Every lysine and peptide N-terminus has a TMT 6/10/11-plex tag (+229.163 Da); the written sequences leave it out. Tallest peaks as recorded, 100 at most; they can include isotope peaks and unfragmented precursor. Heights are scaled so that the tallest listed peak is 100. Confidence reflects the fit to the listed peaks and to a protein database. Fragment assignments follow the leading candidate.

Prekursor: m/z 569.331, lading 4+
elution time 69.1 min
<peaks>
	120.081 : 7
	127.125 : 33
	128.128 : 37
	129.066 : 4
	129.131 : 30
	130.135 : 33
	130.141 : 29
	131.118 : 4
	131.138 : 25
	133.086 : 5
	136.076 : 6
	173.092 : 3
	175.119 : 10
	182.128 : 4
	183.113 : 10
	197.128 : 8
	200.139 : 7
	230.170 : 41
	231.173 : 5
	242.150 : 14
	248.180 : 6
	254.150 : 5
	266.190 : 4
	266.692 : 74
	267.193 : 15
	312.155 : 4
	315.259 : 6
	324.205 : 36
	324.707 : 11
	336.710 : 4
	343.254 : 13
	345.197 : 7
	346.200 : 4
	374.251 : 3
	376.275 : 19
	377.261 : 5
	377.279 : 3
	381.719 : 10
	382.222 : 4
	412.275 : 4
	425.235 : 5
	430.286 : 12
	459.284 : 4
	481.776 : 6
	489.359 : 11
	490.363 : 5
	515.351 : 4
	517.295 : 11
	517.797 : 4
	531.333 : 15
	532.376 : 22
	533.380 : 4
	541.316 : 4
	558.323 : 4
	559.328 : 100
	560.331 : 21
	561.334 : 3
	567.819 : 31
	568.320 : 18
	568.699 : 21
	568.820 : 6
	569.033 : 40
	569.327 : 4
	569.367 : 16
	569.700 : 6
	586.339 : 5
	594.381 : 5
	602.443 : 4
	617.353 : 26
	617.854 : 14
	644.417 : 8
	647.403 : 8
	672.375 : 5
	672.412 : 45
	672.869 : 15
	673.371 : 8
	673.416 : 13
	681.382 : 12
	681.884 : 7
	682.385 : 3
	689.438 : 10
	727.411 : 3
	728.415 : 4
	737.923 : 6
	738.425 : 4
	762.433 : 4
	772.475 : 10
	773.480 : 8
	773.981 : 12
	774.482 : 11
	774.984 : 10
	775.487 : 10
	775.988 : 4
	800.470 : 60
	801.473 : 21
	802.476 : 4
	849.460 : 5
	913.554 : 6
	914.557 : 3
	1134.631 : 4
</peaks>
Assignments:
127.125  tag reporter
128.128  tag reporter
129.131  tag reporter
130.135  tag reporter
130.141  tag reporter
131.138  tag reporter
173.092  internal TA
175.119  y1
230.170  intact tag
231.173  intact tag M+1
242.150  internal LQ
266.692  y2++
267.193  y2++ M+1
315.259  a1
324.205  y3++
324.707  y3++ M+1
343.254  b1
345.197  y7+++
381.719  y4++
382.222  y4++ M+1
412.275  b2-H2O
425.235  y5++
430.286  b2
481.776  y6++
515.351  y2-NH3
517.295  y7++
517.797  y7++ M+1
531.333  a3
532.376  y2
533.380  y2 M+1
541.316  b3-H2O
559.328  b3
560.331  b3 M+1
561.334  b3 M+2
569.327  p++++
617.353  y9++
617.854  y9++ M+1
644.417  a4
647.403  y3
672.375  y10-H2O++
672.412  b4
672.869  y10-NH3++
673.371  y10-NH3++ M+1
673.416  b4 M+1
681.382  y10++
681.884  y10++ M+1
682.385  y10++ M+2
737.923  y11++
738.425  y11++ M+1
762.433  y4
772.475  a5
773.480  a5 M+1
800.470  b5
801.473  b5 M+1
802.476  b5 M+2
849.460  y5
913.554  b6
914.557  b6 M+1
1134.631  y8
ID: LSELQIQVTALSN[Deamidated]DKR (prob. 99%)
Modifications: deamidation on N13 | Elemental formula: C93[13C]8H174N24[15N]2O32 | Calculated mass: 2273.2997 Da | Backbone bonds with an ion: 15 of 15 | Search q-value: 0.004 | Protein: Paramyosin (A0A286QYA2) | Residues: 636-651 | Observed mass: 2273.295 Da | Residues the ladder does not order: none

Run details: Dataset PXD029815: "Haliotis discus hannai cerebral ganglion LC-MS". Sample source (organism): Haliotis discus hannai. Experimental condition: run type: fraction series; material: cerebral ganglion; time of day: 00:00 (group D) and 12:00 (group L) mixed in TMT set. Digest: trypsin. Instrument used: LTQ FT. Fragmentation used: HCD.